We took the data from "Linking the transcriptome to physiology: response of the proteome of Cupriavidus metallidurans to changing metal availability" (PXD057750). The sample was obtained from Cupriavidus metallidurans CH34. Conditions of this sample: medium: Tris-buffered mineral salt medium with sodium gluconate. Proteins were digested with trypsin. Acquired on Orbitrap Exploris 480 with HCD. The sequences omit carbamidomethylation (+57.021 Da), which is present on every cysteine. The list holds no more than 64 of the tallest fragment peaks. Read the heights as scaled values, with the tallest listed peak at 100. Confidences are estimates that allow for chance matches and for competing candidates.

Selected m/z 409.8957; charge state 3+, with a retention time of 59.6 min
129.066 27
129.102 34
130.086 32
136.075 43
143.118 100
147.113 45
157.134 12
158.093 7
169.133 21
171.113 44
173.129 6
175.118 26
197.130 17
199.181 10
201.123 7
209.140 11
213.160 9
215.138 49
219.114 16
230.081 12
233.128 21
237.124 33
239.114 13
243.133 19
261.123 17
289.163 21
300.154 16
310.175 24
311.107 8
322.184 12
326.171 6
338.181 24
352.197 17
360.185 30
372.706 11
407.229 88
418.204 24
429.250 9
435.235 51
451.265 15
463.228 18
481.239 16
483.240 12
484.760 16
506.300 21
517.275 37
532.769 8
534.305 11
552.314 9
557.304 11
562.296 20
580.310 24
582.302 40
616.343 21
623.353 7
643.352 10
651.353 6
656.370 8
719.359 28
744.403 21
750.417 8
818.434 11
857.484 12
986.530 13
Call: AGLELTHVPYK, 99%
Elemental formula: C57H90N14O16 | Precursor mass error: -0.5 ppm | Matched intensity: 35% | Bond coverage: 9 of 10 | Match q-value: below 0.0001 | Protein match: Extra-cytoplasmic solute receptor (bug, Q1LEX8) | Taxon: Cupriavidus metallidurans | Order not shown by the fragments: A1-G2
Ion assignments:
129.066  b2
129.102  y1-18
130.086  y1-17
136.075  immonium Y
147.113  y1
300.154  internal-GLE
310.175  y2
322.184  y5(2+)
352.197  internal-LTH
372.706  y6(2+)
407.229  y3
429.250  y7(2+)
451.265  internal-LTHV
481.239  internal-ELTH
484.760  y8-18(2+)
506.300  y4
643.352  y5
744.403  y6
857.484  y7
986.530  y8
Probable second peptide in the scan: TYM(ox)VHFPYR (3+, m/z 410.53): y1 175.118, y2 338.181, y3 435.235, y4 582.302, y5 719.359, y6 818.434